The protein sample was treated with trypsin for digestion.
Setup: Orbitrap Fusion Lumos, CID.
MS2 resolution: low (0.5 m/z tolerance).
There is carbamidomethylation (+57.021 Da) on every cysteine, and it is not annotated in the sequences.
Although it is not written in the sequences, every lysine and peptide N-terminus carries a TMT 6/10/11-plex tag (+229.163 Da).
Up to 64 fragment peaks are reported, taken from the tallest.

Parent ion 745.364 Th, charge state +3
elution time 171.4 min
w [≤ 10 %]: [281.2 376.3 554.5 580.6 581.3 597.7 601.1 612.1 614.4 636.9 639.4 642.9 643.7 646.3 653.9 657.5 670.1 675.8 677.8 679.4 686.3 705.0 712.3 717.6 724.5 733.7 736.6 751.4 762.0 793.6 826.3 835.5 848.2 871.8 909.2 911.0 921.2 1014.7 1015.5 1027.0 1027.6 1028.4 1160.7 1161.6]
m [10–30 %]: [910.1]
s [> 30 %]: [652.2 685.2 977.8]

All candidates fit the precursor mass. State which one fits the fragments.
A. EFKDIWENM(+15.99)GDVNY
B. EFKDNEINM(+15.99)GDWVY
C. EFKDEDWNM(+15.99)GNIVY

The answer is EFKDEDWNM(+15.99)GNIVY, option C.

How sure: high, 99%
Fragment assignments: 977.8 b12^2 | 921.2 b11^2 | 1027.0 b13^2 | 705.0 b7^2 | 762.0 b8^2 | 281.2 y2